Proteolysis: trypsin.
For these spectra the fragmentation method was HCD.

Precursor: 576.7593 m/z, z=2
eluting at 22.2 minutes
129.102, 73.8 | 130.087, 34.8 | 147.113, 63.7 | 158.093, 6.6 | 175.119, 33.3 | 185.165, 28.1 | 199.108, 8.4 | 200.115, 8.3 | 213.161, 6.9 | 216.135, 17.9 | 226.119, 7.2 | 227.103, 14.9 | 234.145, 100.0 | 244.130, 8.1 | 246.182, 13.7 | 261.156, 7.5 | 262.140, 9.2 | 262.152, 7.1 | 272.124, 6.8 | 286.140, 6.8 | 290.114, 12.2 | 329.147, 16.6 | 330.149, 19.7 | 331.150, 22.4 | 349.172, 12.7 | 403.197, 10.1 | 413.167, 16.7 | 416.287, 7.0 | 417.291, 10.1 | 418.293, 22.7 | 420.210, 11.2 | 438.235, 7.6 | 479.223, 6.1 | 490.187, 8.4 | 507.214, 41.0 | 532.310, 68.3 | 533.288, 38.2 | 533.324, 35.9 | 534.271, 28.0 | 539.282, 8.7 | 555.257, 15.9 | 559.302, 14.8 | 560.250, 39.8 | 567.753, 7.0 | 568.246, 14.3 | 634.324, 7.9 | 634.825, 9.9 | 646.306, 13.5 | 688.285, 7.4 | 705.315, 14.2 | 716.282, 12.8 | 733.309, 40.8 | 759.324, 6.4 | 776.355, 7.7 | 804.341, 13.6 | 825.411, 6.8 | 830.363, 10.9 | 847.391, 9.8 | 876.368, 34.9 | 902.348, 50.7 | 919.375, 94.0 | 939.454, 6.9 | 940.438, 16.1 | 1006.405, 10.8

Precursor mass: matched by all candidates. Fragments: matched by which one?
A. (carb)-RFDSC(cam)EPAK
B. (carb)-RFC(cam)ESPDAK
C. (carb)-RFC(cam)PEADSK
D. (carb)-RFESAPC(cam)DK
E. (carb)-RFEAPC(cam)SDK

Candidate C. Ion types: b and y; matched: 3 for A, 5 for B, 11 for C, 4 for D and 6 for E.

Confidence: almost certain, 99%
Labelled peaks:
129.102  y1-H2O
130.087  y1-NH3
147.113  y1
199.108  internal-PE-CO
200.115  b1
216.135  y2-H2O
227.103  internal-PE
234.145  y2
349.172  y3
413.167  internal-PEAD
420.210  y4
479.223  a3
490.187  b3-NH3
507.214  b3
567.753  precursor-H2O²⁺
568.246  precursor-NH3²⁺
646.306  y6
705.315  a5
716.282  b5-NH3
733.309  b5
776.355  a6
804.341  b6
902.348  b7-NH3
919.375  b7
1006.405  b8